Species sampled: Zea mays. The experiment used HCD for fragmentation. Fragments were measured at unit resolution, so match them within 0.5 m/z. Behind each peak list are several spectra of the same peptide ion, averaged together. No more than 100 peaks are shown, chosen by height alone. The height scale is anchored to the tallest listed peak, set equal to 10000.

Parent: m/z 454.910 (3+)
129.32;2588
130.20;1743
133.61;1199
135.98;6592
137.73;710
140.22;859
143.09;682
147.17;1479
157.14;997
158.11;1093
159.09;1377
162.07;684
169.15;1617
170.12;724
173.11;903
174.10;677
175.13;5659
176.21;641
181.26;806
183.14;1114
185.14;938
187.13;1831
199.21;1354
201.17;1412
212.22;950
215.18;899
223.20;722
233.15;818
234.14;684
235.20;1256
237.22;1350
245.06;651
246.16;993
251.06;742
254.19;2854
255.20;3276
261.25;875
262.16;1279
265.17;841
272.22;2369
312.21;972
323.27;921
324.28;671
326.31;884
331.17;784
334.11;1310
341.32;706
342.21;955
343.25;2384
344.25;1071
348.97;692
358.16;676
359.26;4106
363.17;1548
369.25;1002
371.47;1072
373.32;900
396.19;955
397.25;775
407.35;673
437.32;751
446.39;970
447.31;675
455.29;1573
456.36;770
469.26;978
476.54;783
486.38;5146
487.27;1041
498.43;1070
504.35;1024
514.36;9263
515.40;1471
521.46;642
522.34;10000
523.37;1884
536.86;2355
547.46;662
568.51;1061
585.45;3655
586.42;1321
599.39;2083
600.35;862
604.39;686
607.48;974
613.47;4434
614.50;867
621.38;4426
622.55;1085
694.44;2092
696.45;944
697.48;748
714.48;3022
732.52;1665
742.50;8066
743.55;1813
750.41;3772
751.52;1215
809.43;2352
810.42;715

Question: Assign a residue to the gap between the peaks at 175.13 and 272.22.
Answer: They sit 97.09 apart, and that matches proline (P) (residue mass 97.05).

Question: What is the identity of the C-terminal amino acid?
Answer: Arginine [R].

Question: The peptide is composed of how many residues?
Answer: Residues: 11.

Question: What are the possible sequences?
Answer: RPPYVEVYSPR - 99%

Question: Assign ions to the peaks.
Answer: immonium Y (135.98); y1-18 (157.14); y1-17 (158.11); y1 (175.13); b2-17 (237.22); b2 (254.19); y2-17 (255.20); y2 (272.22); a3 (323.27); y3-18 (341.32); y3-17 (342.21); y3 (359.26); y4-18 (504.35); b4 (514.36); b4 M+1 (515.40); y4 (522.34); y4 M+1 (523.37); b5 (613.47); b5 M+1 (614.50); y5 (621.38); y5 M+1 (622.55); b6 (742.50); b6 M+1 (743.55); y6 (750.41); y6 M+1 (751.52)

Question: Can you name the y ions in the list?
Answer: y1, y2, y3, y4, y5 and y6.